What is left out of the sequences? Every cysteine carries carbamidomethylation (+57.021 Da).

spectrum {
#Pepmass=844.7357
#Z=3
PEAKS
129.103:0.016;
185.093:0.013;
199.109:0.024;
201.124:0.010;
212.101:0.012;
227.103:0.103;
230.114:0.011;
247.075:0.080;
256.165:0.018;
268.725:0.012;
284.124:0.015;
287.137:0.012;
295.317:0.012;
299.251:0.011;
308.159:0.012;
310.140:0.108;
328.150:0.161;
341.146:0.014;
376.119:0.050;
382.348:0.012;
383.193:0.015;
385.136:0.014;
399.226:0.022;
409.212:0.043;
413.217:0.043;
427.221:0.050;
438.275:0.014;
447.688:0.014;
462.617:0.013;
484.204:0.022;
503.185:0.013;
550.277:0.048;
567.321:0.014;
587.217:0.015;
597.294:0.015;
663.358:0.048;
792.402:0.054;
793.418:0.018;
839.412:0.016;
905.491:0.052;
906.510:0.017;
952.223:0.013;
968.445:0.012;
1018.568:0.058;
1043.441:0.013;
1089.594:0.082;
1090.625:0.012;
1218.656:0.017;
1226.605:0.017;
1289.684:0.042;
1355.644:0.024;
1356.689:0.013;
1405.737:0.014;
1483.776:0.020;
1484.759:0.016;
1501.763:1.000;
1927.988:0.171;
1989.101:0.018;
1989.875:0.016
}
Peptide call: MDETGAPETVPDAEALLELHHEK [secure]
Mods: none
Formula: C108H170N28O40S
Error: +0.1 ppm
Matched intensity: 83%
Cleavages seen: 13 of 22
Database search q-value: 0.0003
Protein match: Spectrin beta chain, non-erythrocytic 1 isoform X1 (LOC113507246, A0A7E5WZP3)
Location: 2623-2645
Species: Trichoplusia ni
Order taken from the database: M1-D2, T4-A6, P7-V10, P11-D12, H21-K23
What each peak is:
129.10 y(1)-H2O
199.11 int(PE-CO)
201.12 int(TV)
227.10 int(PE)
230.11 int(TGA)
247.08 b(2)
284.12 int(PDA)
310.14 int(PET-H2O)
328.15 int(PET)
376.12 b(3)
383.19 int(VPDA)
413.22 y(3)
427.22 int(PETV)
484.20 int(PDAEA)
550.28 y(4)
587.22 b(6)-H2O
597.29 int(PDAEAL)
663.36 y(5)
792.40 y(6)
905.49 y(7)
1018.57 y(8)
1089.59 y(9)
1218.66 y(10)
1289.68 y(11)
1483.78 y(13)-H2O
1484.76 y(13)-NH3
1501.76 y(13)
1927.99 y(17)

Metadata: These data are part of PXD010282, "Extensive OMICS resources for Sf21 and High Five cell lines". The study covers Spodoptera frugiperda and Trichoplusia ni. Experimental condition: strain: High Five; material: cells; extract: tryptic peptides, high pH reversed-phase prefractionated; method: MaxQuant Andromeda peak list, HCD FTMS. Proteolysis: trypsin. Fragment m/z values are singly charged equivalents where a charge could be assigned, and as recorded otherwise.